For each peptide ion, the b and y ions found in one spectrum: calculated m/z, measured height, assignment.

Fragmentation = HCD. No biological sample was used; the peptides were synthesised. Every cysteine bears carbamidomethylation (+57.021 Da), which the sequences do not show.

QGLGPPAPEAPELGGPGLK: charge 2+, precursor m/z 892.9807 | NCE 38
147.113	13	y1
186.087	11	b2
260.197	6	y2
299.171	11	b3
317.218	7	y3
356.193	4	b4
414.271	49	y4
453.246	6	b5
471.293	37	y5
528.314	63	y6
582.817	12	y12++
621.336	12	b7
641.398	34	y7
718.388	4	b8
770.441	7	y8
847.431	5	b9
867.493	100	y9
918.468	6	b10
938.531	43	y10
1067.573	7	y11
1164.626	71	y12
1235.663	10	y13
1332.716	21	y14

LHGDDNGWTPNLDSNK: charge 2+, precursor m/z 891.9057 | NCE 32
147.113	13	y1
251.150	96	b2
261.156	16	y2
308.172	12	b3
348.188	33	y3
423.199	9	b4
463.215	26	y4
538.226	9	b5
576.299	12	y5
652.269	7	b6
690.342	7	y6
709.290	10	b7
787.394	100	y7
835.364	25	y15++
888.442	33	y8
895.369	18	b8
996.417	23	b9
1074.521	6	y9
1131.543	8	y10
1207.513	6	b11
1245.586	8	y11
1320.597	3	b12
1360.613	4	y12
1435.624	3	b13
1475.640	4	y13
1532.661	23	y14

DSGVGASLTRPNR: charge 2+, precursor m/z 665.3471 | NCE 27
175.119	3	y1
260.088	2	b3
359.156	1	b4
386.215	4	y3
486.273	2	y9++
487.215	1	b6
564.318	3	y11++
607.834	100	y12++
944.480	4	b10
971.538	2	y9
1155.575	3	b12

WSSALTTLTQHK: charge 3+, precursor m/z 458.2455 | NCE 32
147.113	13	y1
257.143	7	y4++
274.119	9	b2
284.172	61	y2
313.685	15	y5++
361.151	2	b3
364.208	16	y6++
412.230	13	y3
414.732	19	y7++
432.188	4	b4
471.274	11	y8++
506.793	9	y9++
513.278	100	y4
545.272	5	b5
550.309	8	y10++
593.825	9	y11++
613.812	1	b11++
626.362	57	y5
646.320	1	b6
727.410	63	y6
828.457	57	y7
941.541	11	y8
1012.579	4	y9

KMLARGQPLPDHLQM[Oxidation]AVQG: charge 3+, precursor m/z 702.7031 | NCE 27
204.098	46	y2
303.166	5	y3
393.226	3	b7++
441.753	5	b8++
498.295	24	b9++
604.334	3	b11++
649.297	2	y6
672.864	6	b12++
729.406	11	b13++
785.445	6	b7
793.435	18	b14++
866.953	17	b15++
867.441	10	y16++
902.471	58	b16++
923.983	3	y17++
952.006	100	b17++
989.503	9	y18++
995.582	5	b9
1111.520	5	y10

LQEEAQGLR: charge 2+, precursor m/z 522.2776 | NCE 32
175.119	7	y1
242.150	32	b2
288.203	1	y2
345.224	14	y3
371.193	5	b3
465.736	3	y8++
473.283	9	y4
500.235	1	b4
544.320	21	y5
571.272	1	b5
673.363	24	y6
802.405	100	y7
930.464	6	y8

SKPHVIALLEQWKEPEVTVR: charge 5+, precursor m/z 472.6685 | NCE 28
175.119	13	y1
188.121	6	y3++
216.134	5	b2
237.655	5	y4++
274.187	20	y2
275.161	2	b5++
331.703	6	b6++
350.703	4	y6++
367.221	22	b7++
375.235	100	y3
423.763	62	b8++
450.246	6	b4
474.303	59	y4
479.272	7	y8++
480.305	41	b9++
510.965	1	b13+++
544.827	22	b10++
549.314	6	b5
553.979	13	b14+++
572.311	15	y9++
586.330	7	b15+++
603.346	4	y5
604.340	1	y15+++
608.856	9	b11++
636.341	5	y10++
662.398	3	b6
700.399	17	y6
700.862	3	y11++
701.896	6	b12++
733.436	16	b7
765.943	4	b13++
829.441	8	y7
830.464	21	b14++
846.520	22	b8
943.512	4	b16++
957.536	2	y8
959.604	6	b9
1088.646	2	b10
1216.705	2	b11

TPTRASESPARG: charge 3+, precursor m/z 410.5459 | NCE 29
199.108	4	b2
200.619	13	y4++
228.632	1	b4++
232.140	1	y2
244.135	4	y5++
264.150	1	b5++
303.178	5	y3
307.666	5	b6++
372.188	3	b7++
400.230	37	y4
415.704	2	b8++
456.257	1	b4
465.741	4	y9++
487.262	18	y5
499.749	1	b10++
516.265	65	y10++
564.791	100	y11++
614.326	2	b6
616.305	4	y6
703.337	2	y7
743.368	4	b7
774.374	2	y8
830.400	1	b8

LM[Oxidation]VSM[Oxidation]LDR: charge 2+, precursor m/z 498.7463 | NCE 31
175.119	15	y1
261.127	57	b2
290.146	5	y2
319.152	1	y5++
360.195	6	b3
368.687	2	y6++
403.230	6	y3
442.204	11	y7++
447.227	1	b4
550.265	8	y4
594.263	1	b5
637.297	61	y5
736.366	100	y6
883.401	14	y7

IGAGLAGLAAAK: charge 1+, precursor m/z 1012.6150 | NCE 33
171.113	21	b2
218.150	21	y2
242.150	33	b3
289.187	38	y3
299.171	56	b4
360.224	72	y4
412.255	34	b5
473.308	36	y5
483.293	49	b6
530.330	100	y6
540.314	79	b7
601.367	74	y7
653.398	40	b8
724.435	46	b9
771.472	32	y9
795.472	44	b10
899.531	20	y11